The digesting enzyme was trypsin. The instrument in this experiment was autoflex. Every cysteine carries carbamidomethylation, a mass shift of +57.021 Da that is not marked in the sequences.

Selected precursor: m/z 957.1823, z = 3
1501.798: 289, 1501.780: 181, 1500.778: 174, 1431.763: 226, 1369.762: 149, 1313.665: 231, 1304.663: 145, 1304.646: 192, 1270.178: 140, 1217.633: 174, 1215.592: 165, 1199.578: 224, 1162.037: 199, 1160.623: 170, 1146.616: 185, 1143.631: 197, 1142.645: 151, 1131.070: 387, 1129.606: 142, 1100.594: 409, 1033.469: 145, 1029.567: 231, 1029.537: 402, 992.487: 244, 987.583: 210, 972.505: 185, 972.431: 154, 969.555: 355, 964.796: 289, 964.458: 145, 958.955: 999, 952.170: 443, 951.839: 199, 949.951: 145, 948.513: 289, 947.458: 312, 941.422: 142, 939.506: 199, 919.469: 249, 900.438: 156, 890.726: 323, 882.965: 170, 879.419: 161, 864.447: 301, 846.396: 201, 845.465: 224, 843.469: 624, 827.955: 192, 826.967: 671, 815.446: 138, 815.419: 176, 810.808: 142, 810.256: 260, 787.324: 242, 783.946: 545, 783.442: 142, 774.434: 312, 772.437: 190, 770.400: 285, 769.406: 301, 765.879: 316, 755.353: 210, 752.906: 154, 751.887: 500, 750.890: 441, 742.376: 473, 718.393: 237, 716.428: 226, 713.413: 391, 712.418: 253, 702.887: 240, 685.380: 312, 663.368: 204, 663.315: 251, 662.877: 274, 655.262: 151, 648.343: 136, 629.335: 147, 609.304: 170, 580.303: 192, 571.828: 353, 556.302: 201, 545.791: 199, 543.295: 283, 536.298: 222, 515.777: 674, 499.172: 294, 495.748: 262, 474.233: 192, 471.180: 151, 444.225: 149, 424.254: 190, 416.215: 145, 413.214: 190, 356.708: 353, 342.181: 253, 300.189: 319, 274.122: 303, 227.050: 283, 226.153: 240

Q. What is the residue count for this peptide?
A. Peptide length = 26 residues.

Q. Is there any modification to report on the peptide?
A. No, none to report.

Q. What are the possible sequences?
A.
1) LIRPEYAWIVQPVSGAVYDRPGASPK | 99%

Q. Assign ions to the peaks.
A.
226.153,y2-H2O+
356.708,y7++
424.254,int. VQPV
495.748,y9++
556.302,y6+
571.828,b9++
685.380,b11++
712.418,y7+
742.376,y15-NH3++
750.890,y15++
772.437,b6+
774.434,b13-H2O++
783.442,b13++
826.967,b14++
843.469,b7+
864.447,y17++
972.505,y9-H2O+
1029.537,b8+
1131.070,y21++
1142.645,b9+
1160.623,y11+
1217.633,y12+
1270.178,b23++
1304.663,y13+
1313.665,y24-NH3++
1369.762,b11+
1500.778,y15+
1501.780,y15+ iso1

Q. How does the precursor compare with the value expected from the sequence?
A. Against the calculated m/z of 957.1835, the error is -1.2 ppm.

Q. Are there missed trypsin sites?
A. None were missed.

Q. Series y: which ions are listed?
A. y6, y7, y9, y11, y12, y13, y15, y17 and y21.

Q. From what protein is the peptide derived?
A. Nuclear pore complex protein Nup160 (NUP160, Q12769), residues 1134 to 1159.